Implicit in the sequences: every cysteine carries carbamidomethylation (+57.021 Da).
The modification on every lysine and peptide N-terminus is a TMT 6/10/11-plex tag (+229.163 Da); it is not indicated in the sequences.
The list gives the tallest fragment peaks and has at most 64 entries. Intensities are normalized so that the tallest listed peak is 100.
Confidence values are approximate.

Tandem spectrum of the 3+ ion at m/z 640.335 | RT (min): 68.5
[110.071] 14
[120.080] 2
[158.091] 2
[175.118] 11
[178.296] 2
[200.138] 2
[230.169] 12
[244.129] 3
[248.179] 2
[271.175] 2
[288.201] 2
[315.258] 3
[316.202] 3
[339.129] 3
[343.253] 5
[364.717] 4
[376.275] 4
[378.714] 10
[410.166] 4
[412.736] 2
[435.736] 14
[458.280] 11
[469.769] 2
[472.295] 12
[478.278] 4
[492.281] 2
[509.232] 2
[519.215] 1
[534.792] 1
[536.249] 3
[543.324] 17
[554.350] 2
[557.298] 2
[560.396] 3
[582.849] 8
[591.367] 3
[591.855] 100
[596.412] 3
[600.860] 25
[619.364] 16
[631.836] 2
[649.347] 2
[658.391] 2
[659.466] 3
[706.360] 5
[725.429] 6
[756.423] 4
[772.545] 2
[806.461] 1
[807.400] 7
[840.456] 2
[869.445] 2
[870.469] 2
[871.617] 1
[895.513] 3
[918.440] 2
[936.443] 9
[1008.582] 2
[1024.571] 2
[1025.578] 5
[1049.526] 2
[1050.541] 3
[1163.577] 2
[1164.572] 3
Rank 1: LEFHNIETGIMTER
Est. probability: 0.99
Chemical formula: C81[13C]4H136N21[15N]O26S
Monoisotopic mass: 1917.9821 Da
Neutral mass: 1917.983 Da
Residues the ladder does not order: G9-I10, M11-E13
Peaks accounted for: 619.364 (b3) | 435.736 (b5 2+) | 110.071 (imm H) | 472.295 (b2) | 230.169 (intact tag) | 175.118 (y1) | 378.714 (b4 2+) | 936.443 (y8) | 807.400 (y7) | 343.253 (b1) | 706.360 (y6) | 756.423 (b4) | 591.367 (a3) | 536.249 (y4) | 315.258 (a1) | 918.440 (y8-H2O) | 870.469 (b5) | 1049.526 (y9) | 158.091 (y1-NH3) | 492.281 (b6 2+) | 1163.577 (y10) | 120.080 (imm F)

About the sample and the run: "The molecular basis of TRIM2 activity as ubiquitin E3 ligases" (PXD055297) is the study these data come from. Organisms in this study: Homo sapiens and Mus musculus. Digestion was done with trypsin. Fragmentation = HCD.